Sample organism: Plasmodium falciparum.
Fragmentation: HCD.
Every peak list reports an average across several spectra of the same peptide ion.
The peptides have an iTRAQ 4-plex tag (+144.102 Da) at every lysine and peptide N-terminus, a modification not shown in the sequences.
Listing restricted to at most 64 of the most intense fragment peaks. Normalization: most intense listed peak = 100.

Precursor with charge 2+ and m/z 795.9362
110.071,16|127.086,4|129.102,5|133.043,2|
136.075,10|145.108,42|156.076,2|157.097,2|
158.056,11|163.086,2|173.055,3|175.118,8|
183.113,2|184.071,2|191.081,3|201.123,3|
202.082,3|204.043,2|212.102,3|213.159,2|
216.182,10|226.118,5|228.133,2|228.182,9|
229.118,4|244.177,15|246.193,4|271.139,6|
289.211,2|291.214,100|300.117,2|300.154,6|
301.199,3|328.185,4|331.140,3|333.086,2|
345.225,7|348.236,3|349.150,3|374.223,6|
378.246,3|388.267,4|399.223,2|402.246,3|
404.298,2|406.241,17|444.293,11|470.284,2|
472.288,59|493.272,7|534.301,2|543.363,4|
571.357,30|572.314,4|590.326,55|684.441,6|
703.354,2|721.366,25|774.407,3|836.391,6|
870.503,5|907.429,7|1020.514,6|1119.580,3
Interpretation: VEVVLADMPSDK
Posterior probability: 99%
Formula: C64[13C]6H119N15[15N]2O22S | Share of listed intensity explained: 75% | Bonds covered: 10 of 11 | Stretches of unproven order: E2-V3
Assignments: cleaved tag at 145.108, EV-CO internal at 201.123, VL internal at 213.159, a1 at 216.182, EV internal at 229.118, b1 at 244.177, y1 at 291.214, PSD internal at 300.117, LAD internal at 300.154, EVV internal at 328.185, a2 at 345.225, VLAD internal at 399.223, y2 at 406.241, a3 at 444.293, b3 at 472.288, y3 at 493.272, a4 at 543.363, b4 at 571.357, y4-H2O at 572.314, y4 at 590.326, b5 at 684.441, y5-H2O at 703.354, y5 at 721.366, y6 at 836.391, b7 at 870.503, y7 at 907.429, y8 at 1020.514, y9 at 1119.580